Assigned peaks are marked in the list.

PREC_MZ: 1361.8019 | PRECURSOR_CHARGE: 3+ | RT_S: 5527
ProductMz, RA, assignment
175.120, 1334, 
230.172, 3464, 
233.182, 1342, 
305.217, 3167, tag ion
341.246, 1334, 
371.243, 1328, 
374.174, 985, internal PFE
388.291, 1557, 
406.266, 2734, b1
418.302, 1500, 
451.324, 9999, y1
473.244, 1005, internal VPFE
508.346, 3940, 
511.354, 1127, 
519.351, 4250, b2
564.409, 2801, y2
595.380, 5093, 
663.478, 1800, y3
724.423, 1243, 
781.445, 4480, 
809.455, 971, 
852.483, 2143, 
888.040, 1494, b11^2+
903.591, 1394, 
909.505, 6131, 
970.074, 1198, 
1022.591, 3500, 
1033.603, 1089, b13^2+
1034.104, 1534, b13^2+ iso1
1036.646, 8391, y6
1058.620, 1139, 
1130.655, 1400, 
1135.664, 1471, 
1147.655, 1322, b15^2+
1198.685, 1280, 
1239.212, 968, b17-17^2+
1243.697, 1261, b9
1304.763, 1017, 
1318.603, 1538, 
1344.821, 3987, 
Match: (+304.21)-TLPQAEALDK(+304.21)VYQIDTVINLNVPFEVIK(+304.21) [0.90]
Molecular formula: C170[13C]21H311N37[15N]6O53
Monoisotopic mass: 4082.3489 Da
Intensity explained: 44%
Backbone bonds with an ion: 10 of 27
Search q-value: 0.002
From protein: GTP:AMP phosphotransferase AK3, mitochondrial (Ak3, Q9WTP7)
Neutral mass: 4082.384 Da
Order not fixed by the main ion series: P3-D9, K10-V11, Y12-Q13, I14-D15, T16-V22, P23-E25

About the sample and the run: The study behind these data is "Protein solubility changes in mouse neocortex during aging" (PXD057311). Sampled organism(s): Mus musculus. Experimental condition: run type: fraction series; material: neocortex; fraction: basic pH fraction 20. Proteins were proteolysed with trypsin. Data were collected with HCD fragmentation on Orbitrap Exploris 480.